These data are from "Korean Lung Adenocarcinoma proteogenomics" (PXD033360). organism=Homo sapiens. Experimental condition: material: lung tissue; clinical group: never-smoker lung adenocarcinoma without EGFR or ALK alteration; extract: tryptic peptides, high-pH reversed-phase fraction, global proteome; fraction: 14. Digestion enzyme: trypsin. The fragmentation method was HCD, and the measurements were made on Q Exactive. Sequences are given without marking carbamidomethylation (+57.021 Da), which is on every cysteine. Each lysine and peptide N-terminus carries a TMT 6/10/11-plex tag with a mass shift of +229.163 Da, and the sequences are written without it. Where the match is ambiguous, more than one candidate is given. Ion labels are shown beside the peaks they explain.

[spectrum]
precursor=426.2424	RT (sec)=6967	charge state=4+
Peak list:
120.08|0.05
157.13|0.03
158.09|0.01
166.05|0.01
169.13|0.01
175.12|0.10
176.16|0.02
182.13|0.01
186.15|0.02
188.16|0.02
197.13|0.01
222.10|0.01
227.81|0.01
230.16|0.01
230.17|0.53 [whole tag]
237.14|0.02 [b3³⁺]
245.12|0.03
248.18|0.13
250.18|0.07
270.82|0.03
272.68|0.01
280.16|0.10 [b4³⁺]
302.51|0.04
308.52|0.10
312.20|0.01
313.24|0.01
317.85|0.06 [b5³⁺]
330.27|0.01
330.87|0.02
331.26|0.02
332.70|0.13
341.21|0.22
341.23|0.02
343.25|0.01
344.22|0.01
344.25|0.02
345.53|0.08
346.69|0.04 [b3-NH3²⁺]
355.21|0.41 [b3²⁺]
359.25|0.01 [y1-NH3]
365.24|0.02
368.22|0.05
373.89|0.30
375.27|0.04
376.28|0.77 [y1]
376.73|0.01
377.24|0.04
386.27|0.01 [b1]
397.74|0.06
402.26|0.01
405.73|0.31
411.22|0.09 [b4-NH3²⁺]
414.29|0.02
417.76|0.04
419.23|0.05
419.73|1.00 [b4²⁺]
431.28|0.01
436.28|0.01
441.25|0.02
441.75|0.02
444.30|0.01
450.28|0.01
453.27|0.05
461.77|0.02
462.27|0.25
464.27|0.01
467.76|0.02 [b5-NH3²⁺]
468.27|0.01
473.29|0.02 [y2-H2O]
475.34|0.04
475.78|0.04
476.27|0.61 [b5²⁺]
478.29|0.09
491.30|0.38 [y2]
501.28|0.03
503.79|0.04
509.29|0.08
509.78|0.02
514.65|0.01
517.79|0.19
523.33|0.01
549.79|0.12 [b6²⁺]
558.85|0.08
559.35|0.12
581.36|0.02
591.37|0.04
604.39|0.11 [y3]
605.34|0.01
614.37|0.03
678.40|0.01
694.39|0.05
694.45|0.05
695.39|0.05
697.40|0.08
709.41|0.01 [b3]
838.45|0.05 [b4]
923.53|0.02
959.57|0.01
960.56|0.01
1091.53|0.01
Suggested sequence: RWHELM[Oxidation]LDK
Reliability: near certain
Modified residues: oxidation on M6 | Precursor mass error: -1.9 ppm | Share of listed intensity explained: 53% | Bonds covered: 7 of 8 | Taxon: Homo sapiens | Stretches of unproven order: W2-H3